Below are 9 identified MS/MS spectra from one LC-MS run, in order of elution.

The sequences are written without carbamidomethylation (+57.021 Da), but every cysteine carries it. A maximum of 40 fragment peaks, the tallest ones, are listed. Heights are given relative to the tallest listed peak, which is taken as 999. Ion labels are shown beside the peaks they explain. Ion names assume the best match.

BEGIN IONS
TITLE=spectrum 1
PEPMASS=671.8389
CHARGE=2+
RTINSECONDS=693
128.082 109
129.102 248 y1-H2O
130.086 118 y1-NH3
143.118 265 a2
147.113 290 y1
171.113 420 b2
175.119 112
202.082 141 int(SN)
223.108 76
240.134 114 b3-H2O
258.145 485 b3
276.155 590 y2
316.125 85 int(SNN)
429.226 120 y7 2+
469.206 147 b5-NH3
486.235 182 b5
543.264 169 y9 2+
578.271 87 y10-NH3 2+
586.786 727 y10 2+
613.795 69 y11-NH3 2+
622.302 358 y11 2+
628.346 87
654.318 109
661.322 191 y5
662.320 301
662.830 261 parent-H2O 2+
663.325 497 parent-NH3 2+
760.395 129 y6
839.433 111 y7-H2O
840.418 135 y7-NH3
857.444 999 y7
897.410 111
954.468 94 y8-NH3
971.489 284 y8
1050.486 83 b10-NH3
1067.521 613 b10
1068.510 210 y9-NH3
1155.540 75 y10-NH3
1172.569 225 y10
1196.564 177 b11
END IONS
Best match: VASNNPVNRDEK
Confidence: confident, 99%

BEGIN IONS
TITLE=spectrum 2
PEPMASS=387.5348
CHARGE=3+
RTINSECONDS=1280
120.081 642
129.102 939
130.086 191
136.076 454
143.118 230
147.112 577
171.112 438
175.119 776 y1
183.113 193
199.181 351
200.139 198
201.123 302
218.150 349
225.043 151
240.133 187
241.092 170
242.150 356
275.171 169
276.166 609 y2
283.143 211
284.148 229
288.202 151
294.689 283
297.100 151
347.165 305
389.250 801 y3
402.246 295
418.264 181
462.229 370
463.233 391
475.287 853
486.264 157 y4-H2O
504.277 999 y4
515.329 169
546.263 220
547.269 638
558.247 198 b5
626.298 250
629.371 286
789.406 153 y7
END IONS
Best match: NEKGEVDLTR
Confidence: confident, 99%

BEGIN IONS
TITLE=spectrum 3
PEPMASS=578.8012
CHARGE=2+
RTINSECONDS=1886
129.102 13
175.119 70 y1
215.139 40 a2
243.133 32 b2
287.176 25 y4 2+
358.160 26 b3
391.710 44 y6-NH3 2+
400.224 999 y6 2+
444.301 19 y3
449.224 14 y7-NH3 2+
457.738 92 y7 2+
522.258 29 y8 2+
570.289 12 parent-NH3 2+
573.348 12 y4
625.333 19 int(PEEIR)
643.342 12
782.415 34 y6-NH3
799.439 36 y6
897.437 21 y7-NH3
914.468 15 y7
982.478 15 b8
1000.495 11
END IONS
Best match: IEDPEEIRR
Confidence: confident, 99%

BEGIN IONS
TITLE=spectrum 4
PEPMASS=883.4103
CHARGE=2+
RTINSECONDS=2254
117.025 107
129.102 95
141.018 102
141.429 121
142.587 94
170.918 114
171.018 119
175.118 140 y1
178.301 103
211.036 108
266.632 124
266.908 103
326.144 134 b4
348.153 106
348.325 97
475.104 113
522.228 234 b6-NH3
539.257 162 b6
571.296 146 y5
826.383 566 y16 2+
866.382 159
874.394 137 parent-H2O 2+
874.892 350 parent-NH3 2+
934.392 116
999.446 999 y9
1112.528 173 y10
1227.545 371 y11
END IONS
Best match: NPGGNVDLPESDHATSR
Confidence: fairly confident, 90%

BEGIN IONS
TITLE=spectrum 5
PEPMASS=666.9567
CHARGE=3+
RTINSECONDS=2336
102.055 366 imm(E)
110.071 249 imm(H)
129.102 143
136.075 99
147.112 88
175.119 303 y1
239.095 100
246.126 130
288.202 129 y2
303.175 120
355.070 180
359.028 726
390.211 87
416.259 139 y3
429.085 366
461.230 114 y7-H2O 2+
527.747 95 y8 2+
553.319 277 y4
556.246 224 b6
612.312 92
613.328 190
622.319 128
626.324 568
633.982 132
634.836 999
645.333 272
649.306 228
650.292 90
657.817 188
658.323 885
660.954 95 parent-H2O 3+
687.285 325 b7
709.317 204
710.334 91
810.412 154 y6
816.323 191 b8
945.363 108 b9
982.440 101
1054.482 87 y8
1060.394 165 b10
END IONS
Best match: [+42.0106]-GDRGGAMEEDEEQHQLR
Confidence: confident, 99%

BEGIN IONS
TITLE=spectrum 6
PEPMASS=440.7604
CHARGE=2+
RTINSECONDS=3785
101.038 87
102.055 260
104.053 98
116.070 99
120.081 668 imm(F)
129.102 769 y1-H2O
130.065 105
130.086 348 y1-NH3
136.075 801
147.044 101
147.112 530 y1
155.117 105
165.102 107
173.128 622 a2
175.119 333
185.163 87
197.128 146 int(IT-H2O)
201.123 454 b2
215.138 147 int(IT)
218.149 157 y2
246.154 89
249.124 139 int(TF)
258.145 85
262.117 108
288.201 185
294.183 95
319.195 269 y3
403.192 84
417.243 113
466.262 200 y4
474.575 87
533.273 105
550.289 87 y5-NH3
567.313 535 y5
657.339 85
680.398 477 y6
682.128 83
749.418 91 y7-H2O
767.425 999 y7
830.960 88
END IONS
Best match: LSITFTAK
Confidence: confident, 99%

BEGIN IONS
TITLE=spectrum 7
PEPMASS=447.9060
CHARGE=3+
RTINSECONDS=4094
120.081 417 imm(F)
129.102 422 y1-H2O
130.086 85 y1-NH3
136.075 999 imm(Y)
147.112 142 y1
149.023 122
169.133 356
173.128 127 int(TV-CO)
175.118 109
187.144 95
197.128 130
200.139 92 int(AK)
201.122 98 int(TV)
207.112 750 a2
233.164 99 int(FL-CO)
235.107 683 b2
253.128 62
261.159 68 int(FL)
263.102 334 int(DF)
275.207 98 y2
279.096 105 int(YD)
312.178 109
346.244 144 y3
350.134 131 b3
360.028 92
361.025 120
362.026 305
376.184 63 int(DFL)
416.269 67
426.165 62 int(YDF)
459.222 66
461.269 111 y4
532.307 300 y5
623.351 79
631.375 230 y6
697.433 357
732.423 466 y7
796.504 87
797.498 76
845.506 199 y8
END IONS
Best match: AYDFLTVADAKK
Confidence: confident, 99%

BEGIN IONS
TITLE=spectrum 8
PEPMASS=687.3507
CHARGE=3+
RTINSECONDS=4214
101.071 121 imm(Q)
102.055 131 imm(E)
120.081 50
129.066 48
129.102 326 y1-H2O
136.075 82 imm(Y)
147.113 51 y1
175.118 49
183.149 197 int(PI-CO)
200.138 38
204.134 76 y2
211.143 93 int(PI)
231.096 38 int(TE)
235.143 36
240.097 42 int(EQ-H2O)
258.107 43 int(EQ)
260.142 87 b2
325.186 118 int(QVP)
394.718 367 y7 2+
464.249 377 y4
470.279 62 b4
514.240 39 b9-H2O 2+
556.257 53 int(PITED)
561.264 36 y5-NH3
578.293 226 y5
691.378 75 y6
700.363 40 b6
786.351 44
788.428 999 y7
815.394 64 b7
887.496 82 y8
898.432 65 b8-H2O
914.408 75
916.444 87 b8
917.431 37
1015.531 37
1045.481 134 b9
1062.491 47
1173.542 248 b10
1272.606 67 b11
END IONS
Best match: KMPITEDTEQVPINPYGK
Confidence: confident, 99%

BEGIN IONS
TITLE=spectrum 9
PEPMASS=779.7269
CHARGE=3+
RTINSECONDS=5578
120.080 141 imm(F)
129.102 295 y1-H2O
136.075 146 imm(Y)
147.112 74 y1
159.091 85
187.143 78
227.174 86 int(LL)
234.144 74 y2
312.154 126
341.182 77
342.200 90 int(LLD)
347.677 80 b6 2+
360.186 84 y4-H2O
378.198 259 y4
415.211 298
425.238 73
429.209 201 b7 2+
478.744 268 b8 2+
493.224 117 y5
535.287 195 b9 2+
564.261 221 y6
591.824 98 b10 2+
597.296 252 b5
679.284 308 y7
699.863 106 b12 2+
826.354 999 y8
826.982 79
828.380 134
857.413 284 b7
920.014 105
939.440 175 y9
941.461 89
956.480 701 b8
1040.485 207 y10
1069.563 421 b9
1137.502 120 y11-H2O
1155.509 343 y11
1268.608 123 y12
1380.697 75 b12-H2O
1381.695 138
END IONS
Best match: KPQENPYVLLDTIFDADGSSK
Confidence: confident, 99%

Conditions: Species of origin: Marchantia polymorpha. Sample details: run type: fraction series; material: thallus with rhizoids; pooled conditions: Tak-1, Tak-2, Mpfer-1, Mpmri-1; extract: strong cation exchange fractionation; fraction: SCX fraction 7. The protein sample was treated with trypsin for digestion. The fragmentation method was HCD, and the measurements were made on Q Exactive Plus.